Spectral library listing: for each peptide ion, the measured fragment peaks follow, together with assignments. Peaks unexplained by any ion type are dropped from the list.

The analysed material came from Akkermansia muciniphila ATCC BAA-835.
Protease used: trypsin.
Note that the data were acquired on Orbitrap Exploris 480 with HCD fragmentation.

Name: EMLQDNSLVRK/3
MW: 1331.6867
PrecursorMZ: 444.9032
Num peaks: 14
129.102 100 y1-H2O
130.086 18 y1-NH3
147.113 27 y1
233.095 15 a2
358.726 14 y6^2
402.284 19 y3
416.237 28 y7^2
471.263 28 y8-H2O^2
471.754 85 y8-NH3^2
480.265 32 y8^2
536.808 34 y9^2
602.401 17 y5
716.442 19 y6
831.465 38 y7
Confidence: very strong